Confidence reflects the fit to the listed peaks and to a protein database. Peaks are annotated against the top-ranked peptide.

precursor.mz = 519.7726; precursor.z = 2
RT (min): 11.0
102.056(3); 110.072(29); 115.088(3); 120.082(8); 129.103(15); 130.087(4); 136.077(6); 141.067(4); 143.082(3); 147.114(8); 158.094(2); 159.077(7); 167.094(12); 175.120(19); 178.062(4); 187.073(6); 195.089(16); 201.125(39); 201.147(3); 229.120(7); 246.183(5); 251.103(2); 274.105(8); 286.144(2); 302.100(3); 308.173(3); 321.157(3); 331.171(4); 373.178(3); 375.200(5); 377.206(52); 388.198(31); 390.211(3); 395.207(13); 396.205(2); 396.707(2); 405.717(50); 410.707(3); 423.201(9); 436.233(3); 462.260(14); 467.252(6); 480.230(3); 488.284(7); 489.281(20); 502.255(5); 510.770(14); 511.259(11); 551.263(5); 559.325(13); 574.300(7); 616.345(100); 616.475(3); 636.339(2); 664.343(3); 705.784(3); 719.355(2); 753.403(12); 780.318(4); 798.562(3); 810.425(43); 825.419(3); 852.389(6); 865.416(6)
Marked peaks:
y1+ +R	175.12
y3+ +AE	375.20
y4+ +L	488.28
y5+ +A	559.33
y6+ +G	616.35
y7+ +H	753.40
y7++	377.21
y8+ +G	810.43
y8++	405.72
y9++ +I	462.26
b2+ +DI	229.12
b3+ +G	286.14
b4+ +H	423.20
b6+ +GA	551.26
b7+ +L	664.34
y1-NH3+	158.09
y8-H2O++	396.71
a2+	201.13
a4+	395.21
precursor-H2O++	510.77
precursor-NH3++	511.26
int GH-CO	167.09
int GH	195.09
int IGH	308.17
Imm-E	102.06
Imm-H	110.07
Leading candidate: DIGHGALAER
Estimated probability: 0.99
Mods: none
Theoretical neutral mass: 1037.5254 Da
Matched intensity: 69%
Protein match: Polyribonucleotide nucleotidyltransferase (pnp, A0A4V0YQN0)
Location: 406-415
Order not fixed by the main ion series: A8-E9

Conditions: Experimental condition: material: cells; genotype: wild type; treatment: electron donor: ethanol; dose: 20 mM; medium: sulfate basal medium with cobalt and vitamin B12; time: mid-exponential phase. Cleavage enzyme: trypsin. The fragmentation method was HCD, and the measurements were made on Orbitrap Exploris 480.